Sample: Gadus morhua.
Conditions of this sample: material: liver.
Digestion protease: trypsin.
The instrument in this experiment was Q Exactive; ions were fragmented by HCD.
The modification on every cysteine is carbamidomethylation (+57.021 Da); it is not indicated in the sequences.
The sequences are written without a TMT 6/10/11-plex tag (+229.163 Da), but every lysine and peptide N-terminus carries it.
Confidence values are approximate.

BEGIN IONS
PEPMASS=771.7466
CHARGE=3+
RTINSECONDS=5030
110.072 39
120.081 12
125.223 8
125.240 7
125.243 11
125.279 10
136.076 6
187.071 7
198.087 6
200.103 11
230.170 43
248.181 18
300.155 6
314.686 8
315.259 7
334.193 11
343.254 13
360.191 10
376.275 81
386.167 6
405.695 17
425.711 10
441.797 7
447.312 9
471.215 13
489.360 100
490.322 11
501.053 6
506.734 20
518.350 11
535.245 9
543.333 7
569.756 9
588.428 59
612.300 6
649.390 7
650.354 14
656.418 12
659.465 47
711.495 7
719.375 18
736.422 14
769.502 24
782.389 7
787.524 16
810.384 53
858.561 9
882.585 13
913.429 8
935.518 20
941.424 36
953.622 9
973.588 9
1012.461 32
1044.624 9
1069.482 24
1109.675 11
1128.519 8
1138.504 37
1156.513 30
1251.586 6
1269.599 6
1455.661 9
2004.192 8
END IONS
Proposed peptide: IFCCMAGSLADAQAVLK
How sure: 99%
PTMs: only the fixed ones; Chemical formula: C95[13C]8H171N23[15N]2O28S3; Calculated mass: 2312.2097 Da; Bond coverage: 16 of 16; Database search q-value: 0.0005; Protein: Proteasome subunit beta (psmb12, A0A8C5F553); Order not shown by the fragments: none
Assignments:
mz,ion
489.360,y2+
376.275,y1+
588.428,y3+
810.384,b4+
659.465,y4+
230.170,whole tag
1138.504,b8-H2O+
941.424,b5+
1012.461,b6+
1156.513,b8+
1069.482,b7+
787.524,y5+
650.354,b3+
343.254,b1+
120.081,Imm-F
490.322,b2+
200.103,internal AQ
973.588,y7+
1455.661,b11+
1044.624,y8+
858.561,y6+
913.429,a5+
1128.519,a8+
187.071,internal AD
782.389,a4+
315.259,a1+
386.167,internal ADAQ
1269.599,b9+
300.155,internal LAD
1251.586,b9-H2O+